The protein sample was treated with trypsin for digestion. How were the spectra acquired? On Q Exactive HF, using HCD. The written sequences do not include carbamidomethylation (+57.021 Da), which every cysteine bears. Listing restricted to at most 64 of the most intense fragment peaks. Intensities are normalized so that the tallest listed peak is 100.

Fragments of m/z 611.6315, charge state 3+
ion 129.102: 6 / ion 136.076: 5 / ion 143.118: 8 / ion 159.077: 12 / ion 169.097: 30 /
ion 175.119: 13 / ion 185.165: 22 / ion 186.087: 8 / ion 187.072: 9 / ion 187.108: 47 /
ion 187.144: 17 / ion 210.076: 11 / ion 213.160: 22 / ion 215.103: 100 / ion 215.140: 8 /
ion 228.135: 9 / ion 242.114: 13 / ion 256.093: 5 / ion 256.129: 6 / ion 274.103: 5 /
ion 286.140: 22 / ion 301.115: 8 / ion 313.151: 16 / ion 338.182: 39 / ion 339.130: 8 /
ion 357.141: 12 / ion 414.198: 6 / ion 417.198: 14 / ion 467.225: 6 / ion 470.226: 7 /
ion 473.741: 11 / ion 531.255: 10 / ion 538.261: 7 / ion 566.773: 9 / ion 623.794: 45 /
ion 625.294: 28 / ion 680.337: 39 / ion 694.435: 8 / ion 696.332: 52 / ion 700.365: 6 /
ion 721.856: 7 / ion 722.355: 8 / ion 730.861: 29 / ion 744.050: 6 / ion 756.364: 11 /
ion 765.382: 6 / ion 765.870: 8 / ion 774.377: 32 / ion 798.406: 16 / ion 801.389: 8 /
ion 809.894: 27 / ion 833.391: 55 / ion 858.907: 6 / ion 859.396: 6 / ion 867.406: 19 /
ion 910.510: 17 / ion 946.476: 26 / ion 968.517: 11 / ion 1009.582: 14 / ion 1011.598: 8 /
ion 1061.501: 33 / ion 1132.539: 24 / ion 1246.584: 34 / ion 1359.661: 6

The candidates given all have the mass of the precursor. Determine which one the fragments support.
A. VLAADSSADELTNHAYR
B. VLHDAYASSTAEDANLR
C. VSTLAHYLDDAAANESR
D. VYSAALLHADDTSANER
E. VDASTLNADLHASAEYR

Chosen: E (VDASTLNADLHASAEYR). Looking at matched b and y ions, we get 4 for A, 3 for B, 8 for C, 2 for D and 25 for E.

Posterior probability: 99%
Matched peaks: 136.076 = immonium Y; 159.077 = AS internal; 175.119 = y1; 186.087 = NA internal; 187.072 = DA internal; 187.108 = a2; 187.144 = TL-CO internal; 215.103 = b2; 215.140 = TL internal; 228.135 = LN internal; 256.093 = DAS-H2O internal; 274.103 = DAS internal; 286.140 = b3; 301.115 = NAD internal; 313.151 = y5++; 338.182 = y2; 414.198 = LNAD internal; 417.198 = y7++; 467.225 = y3; 473.741 = y8++; 531.255 = y9++; 538.261 = y4; 566.773 = y10++; 623.794 = y11++; 625.294 = y5; 680.337 = y12++; 696.332 = y6; 721.856 = y13-H2O++; 722.355 = y13-H2O++ isotope; 730.861 = y13++; 765.870 = y14-NH3++; 774.377 = y14++; 801.389 = y15-NH3++; 809.894 = y15++; 833.391 = y7; 867.406 = y16++; 946.476 = y8; 1061.501 = y9; 1132.539 = y10; 1246.584 = y11; 1359.661 = y12